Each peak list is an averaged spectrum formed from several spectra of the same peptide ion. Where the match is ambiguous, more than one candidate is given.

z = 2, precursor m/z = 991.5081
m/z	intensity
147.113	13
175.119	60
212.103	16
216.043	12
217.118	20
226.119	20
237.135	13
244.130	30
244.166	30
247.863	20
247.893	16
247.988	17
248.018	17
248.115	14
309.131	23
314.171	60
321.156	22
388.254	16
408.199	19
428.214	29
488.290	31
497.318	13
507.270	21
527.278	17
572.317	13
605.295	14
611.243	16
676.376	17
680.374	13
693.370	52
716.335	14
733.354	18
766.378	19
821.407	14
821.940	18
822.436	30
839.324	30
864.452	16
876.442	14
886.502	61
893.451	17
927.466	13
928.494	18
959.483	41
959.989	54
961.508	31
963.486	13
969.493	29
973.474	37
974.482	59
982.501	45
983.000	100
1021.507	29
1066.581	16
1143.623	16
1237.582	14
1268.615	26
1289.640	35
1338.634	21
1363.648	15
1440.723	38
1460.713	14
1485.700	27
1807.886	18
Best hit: LLNRFTSEQAEGNAIYR, probability 99%
Molecular formula: C86H136N26O28 | Bond coverage: 10 of 16 | Taxon: Escherichia coli | Stretches of unproven order: L1-N3, S7-E8, A10-E11, G12-N13, I15-Y16
Identified fragments:
y1: 175.119
y6: 693.370
y8: 893.451
y9: 1021.507
y11: 1237.582
y12: 1338.634
y13: 1485.700
y14²⁺: 821.407
b4: 497.318
b8: 961.508
b11: 1289.640
b13: 1460.713
b14²⁺: 766.378
b16: 1807.886
y2-NH3: 321.156
precursor-H2O²⁺: 982.501
precursor-NH3²⁺: 983.000

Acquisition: This sample is of Escherichia coli origin. The data were collected using HCD fragmentation.